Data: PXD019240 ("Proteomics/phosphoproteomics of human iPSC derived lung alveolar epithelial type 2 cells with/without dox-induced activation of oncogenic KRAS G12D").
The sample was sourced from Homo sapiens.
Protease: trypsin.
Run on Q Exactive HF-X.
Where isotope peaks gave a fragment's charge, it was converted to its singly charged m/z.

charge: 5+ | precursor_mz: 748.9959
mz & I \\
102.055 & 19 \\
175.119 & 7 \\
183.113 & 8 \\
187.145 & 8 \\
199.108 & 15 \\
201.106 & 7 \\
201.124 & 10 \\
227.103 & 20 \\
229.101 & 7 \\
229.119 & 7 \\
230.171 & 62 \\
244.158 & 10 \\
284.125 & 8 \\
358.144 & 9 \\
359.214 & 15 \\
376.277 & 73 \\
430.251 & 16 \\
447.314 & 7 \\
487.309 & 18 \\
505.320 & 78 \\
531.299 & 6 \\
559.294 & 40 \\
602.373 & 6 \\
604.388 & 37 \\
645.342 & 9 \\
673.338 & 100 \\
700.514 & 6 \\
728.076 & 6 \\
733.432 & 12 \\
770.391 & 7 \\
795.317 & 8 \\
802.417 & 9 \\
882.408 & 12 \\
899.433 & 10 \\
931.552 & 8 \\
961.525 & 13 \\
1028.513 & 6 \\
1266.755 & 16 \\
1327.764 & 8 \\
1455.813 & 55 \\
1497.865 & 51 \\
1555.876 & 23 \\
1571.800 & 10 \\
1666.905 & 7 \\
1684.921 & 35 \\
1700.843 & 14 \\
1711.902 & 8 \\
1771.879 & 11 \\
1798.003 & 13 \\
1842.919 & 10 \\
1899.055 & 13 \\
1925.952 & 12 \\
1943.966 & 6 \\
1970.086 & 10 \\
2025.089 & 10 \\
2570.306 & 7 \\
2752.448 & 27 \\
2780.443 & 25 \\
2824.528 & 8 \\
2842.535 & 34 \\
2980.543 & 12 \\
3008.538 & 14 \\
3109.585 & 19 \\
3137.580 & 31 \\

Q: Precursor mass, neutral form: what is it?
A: The calculation (m/z − 1.00728) × 5 returns 3739.943 Da.

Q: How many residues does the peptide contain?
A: A total of 27 residues.

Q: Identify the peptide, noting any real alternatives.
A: [+229.1629]-EAENPEGEEK[+229.1629]EAATLEVERPLPMEVEK[+229.1629]
Confidence: almost certain

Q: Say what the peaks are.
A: 102.06 -> imm. E, 199.11 -> int(PE-CO), 201.11 -> int(PM-CO), 201.12 -> int(EV-CO), 227.10 -> int(PE), 229.10 -> int(PM), 229.12 -> int(EV), 230.17 -> tag ion, 244.16 -> y2-H2O^2+, 284.13 -> int(PEG), 358.14 -> int(PME), 359.21 -> b1, 376.28 -> y1, 430.25 -> b2, 487.31 -> y2-H2O, 505.32 -> y2, 531.30 -> a3, 559.29 -> b3, 604.39 -> y3, 645.34 -> a4, 673.34 -> b4, 733.43 -> y4, 770.39 -> b5, 882.41 -> b6-NH3, 899.43 -> b6, 961.53 -> y6, 1327.76 -> y9, 1555.88 -> y11, 1571.80 -> b10, 1666.91 -> y12-H2O, 1684.92 -> y12, 1700.84 -> b11, 1771.88 -> b12, 1798.00 -> y13, 1842.92 -> b13, 1899.06 -> y14, 1925.95 -> b14-H2O, 1943.97 -> b14, 1970.09 -> y15, 2570.31 -> b19, 2752.45 -> a21, 2780.44 -> b21, 2824.53 -> y21-H2O, 2842.54 -> y21, 2980.54 -> a23, 3008.54 -> b23, 3109.59 -> a24, 3137.58 -> b24